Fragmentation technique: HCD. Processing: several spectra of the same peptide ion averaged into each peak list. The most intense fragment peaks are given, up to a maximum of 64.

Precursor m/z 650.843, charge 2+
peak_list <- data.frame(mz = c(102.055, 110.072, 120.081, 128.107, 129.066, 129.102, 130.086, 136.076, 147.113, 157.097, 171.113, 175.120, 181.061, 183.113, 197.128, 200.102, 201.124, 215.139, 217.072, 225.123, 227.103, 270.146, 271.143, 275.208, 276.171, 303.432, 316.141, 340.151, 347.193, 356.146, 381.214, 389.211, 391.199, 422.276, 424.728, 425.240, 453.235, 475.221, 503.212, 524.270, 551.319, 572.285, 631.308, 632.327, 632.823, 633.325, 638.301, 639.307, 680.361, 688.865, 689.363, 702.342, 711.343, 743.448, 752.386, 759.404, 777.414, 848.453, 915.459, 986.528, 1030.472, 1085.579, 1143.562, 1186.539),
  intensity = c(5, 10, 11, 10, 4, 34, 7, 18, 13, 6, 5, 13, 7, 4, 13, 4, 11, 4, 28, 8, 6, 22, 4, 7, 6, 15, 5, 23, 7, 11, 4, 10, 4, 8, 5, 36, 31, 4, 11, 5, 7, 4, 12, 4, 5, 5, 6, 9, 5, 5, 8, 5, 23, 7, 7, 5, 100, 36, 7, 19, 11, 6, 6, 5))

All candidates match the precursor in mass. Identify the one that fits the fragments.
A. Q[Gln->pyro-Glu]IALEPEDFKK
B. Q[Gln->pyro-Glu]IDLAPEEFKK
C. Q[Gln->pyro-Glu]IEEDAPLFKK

Candidate B, Q[Gln->pyro-Glu]IDLAPEEFKK. b and y ions that find a matching peak: 4 for A, 13 for B and 4 for C.

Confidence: near certain
Peak annotations: {"777.414": "y6", "425.240": "a4", "848.453": "y7", "129.102": "y1-H2O", "453.235": "b4", "340.151": "b3", "147.113": "y1", "197.128": "a2", "631.308": "int(PEEFK)", "503.212": "int(PEEF)", "120.081": "F immonium", "356.146": "int(PEE)", "389.211": "y6²⁺", "422.276": "y3", "225.123": "b2", "130.086": "y1-NH3", "551.319": "y4", "275.208": "y2", "524.270": "b5", "680.361": "y5", "759.404": "y6-H2O", "102.055": "E immonium", "424.728": "y7²⁺"}